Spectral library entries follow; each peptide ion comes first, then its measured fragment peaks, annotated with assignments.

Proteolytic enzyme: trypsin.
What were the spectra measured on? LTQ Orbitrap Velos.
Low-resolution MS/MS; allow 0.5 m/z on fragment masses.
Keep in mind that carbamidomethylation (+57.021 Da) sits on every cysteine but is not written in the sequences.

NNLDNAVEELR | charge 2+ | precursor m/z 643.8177
	229.0=188
	286.2=126
	288.3=189 = y2
	325.2=102 = b3-NH3
	342.3=312 = b3
	417.3=262 = y3
	457.3=116 = b4
	499.4=91
	528.4=126 = y4-H2O
	529.6=136
	538.6=154
	542.4=94
	546.4=726 = y4
	547.4=161 = y4 M+1
	554.4=90
	556.5=110
	568.3=105
	571.4=118 = b5
	572.5=116
	580.5=108
	581.4=96
	586.6=224
	587.5=140
	588.6=114
	589.5=90
	590.5=91
	594.2=105
	595.4=142
	596.5=107
	597.5=110
	598.5=131
	599.6=226
	600.7=140
	601.4=225
	602.5=102
	603.4=203
	604.5=111
	605.5=126
	607.6=175
	608.4=325
	609.3=127
	610.6=146
	611.5=128
	612.6=200
	613.6=220
	614.5=244
	615.6=167
	616.7=127
	617.6=321
	618.6=336
	619.6=229
	620.6=135
	621.6=156
	622.4=124
	624.5=383
	625.5=965
	626.5=767
	627.5=281
	628.5=126
	629.5=102
	630.7=327
	631.6=322
	632.5=132
	633.7=597
	634.6=572
	635.4=386
	681.6=123
	700.5=142
	707.2=165
	716.5=249 = y6
	719.4=152
	724.4=324 = b7-NH3
	728.9=259
	731.6=117
	732.5=117
	741.4=189 = b7
	742.5=140
	746.0=136
	747.3=102
	750.6=115
	755.7=95
	756.6=135
	762.0=681
	762.8=113
	782.6=120
	818.5=139
	823.9=103
	830.5=354 = y7
	831.5=93 = y7 M+1
	836.6=94
	845.4=98
	853.5=108 = b8-NH3
	870.6=101
	925.7=185
	928.6=113
	945.5=999 = y8
	946.6=290 = y8 M+1
	1058.5=458 = y9
	1059.6=178 = y9 M+1
	1112.5=97 = b10
How sure: 0.99